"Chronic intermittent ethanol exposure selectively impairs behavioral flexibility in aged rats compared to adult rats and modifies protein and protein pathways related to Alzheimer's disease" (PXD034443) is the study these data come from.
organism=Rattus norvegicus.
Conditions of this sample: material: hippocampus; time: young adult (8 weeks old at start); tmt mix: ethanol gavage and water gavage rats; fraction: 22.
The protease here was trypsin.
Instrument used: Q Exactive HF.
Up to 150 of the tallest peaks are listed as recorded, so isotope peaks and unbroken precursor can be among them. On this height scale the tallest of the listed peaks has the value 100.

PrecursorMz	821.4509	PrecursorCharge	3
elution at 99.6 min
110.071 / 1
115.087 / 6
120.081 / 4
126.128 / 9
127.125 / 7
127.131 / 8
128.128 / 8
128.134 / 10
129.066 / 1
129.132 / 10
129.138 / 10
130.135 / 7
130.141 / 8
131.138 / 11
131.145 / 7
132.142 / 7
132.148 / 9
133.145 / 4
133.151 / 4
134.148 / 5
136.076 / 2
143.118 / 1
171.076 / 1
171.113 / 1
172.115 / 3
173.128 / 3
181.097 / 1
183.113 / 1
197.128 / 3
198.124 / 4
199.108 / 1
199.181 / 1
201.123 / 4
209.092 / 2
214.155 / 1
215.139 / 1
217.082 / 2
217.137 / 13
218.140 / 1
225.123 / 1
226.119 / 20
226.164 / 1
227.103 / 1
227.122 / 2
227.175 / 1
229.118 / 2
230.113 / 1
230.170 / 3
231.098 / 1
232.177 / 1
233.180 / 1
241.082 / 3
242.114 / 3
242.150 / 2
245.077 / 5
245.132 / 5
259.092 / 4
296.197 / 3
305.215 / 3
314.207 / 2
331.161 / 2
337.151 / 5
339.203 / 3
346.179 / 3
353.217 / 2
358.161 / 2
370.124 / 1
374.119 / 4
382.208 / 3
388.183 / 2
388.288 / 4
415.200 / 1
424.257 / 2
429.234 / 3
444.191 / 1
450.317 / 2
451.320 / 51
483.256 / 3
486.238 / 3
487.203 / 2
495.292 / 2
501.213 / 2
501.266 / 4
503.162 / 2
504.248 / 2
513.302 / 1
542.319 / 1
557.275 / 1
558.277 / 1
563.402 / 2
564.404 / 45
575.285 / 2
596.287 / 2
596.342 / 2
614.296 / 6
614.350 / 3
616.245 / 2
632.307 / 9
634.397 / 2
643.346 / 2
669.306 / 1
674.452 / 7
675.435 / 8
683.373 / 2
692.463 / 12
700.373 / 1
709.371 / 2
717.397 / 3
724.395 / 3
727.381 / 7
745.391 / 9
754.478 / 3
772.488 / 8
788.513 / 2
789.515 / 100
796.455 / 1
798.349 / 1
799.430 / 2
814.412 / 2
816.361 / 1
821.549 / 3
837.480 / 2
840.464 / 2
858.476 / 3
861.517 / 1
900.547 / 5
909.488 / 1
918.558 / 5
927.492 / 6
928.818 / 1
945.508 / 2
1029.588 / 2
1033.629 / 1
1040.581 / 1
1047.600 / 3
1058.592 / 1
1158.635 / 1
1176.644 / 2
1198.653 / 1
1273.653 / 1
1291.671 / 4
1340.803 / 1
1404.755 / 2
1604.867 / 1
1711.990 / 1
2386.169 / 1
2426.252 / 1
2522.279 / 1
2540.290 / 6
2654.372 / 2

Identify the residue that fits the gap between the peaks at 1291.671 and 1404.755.
The spacing comes out at 113.084. That corresponds to leucine or isoleucine (L/I), residue mass 113.084.

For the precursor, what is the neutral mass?
2461.331 Da, obtained as 3 × (m/z − 1.00728).

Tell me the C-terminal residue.
K, lysine.

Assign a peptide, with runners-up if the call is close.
{"MITSAAGIISLLDEEEPQLK(tmtpro)": "very strong, 99%"}

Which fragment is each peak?
126.128 reporter ion
127.125 reporter ion
127.131 reporter ion
128.128 reporter ion
128.134 reporter ion
129.066 internal-AG
129.132 reporter ion
129.138 reporter ion
130.135 reporter ion
130.141 reporter ion
131.138 reporter ion
131.145 reporter ion
132.142 reporter ion
132.148 reporter ion
133.145 reporter ion
133.151 reporter ion
134.148 reporter ion
143.118 internal-GI-28
171.113 internal-GI
173.128 internal-IS-28
183.113 internal-IS-18
197.128 internal-IT-18
198.124 internal-PQ-28
199.108 internal-EP-28
199.181 internal-II-28
201.123 internal-IS
209.092 internal-EP-18
214.155 internal-QL-28
215.139 internal-IT
217.082 internal-DE-28
217.137 a2
218.140 a2+i
226.119 internal-PQ
226.164 y1^2
227.103 internal-EP
227.122 internal-PQ+i
227.175 internal-II
229.118 internal-LD
230.113 internal-SAA
231.098 internal-EE-28
241.082 internal-EE-18
242.150 internal-QL
245.077 internal-DE
245.132 b2
259.092 internal-EE
296.197 internal-IIS-18
305.215 tag ion
314.207 internal-IIS
331.161 internal-TSAA
339.203 internal-PQL
346.179 b3
358.161 internal-LDE
374.119 internal-DEE
415.200 b4-18
429.234 internal-SLLD
451.320 y1
486.238 b5-18
487.203 internal-LDEE
503.162 internal-DEEE
504.248 b5
557.275 b6-18
564.404 y2
575.285 b6
614.296 b7-18
632.307 b7
674.452 y3-18
675.435 y3-17
692.463 y3
717.397 a8
727.381 b8-18
745.391 b8
772.488 y4-17
789.515 y4
840.464 b9-18
858.476 b9
900.547 y5-18
918.558 y5
927.492 b10-18
945.508 b10
1029.588 y6-18
1040.581 b11-18
1047.600 y6
1058.592 b11
1158.635 y7-18
1176.644 y7
1273.653 y8-18
1291.671 y8
1404.755 y9
1604.867 y11

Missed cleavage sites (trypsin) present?
No missed cleavages.